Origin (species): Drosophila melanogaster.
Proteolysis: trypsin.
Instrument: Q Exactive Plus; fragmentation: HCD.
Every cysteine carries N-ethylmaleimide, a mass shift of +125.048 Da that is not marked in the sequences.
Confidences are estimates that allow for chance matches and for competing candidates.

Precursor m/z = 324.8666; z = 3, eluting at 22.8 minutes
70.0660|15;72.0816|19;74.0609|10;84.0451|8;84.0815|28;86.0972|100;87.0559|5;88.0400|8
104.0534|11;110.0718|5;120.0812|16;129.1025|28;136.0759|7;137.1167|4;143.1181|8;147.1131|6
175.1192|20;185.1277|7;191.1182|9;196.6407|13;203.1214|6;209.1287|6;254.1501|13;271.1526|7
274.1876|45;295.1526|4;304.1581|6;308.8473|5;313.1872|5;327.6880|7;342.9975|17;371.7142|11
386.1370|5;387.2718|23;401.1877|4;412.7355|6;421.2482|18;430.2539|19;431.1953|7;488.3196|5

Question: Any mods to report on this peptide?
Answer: No.

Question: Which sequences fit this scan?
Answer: LKDQTLVR, 99%

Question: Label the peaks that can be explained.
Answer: 175.1192 (y1+), 274.1876 (y2+), 387.2718 (y3+), 488.3196 (y4+), 430.2539 (y7++), 421.2482 (y7-H2O++), 72.0816 (imm(V)), 74.0609 (imm(T)), 84.0451 (imm(Q-NH3)), 84.0815 (imm(K-NH3)), 86.0972 (imm(L/I)), 88.0400 (imm(D))

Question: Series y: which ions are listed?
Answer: y1, y2, y3, y4 and y7.

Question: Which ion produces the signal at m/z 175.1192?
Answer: m/z 175.1192 is assigned as y1+, that is, the last residue (R), charge 1+.

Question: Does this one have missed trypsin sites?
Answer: missed=1; after K2.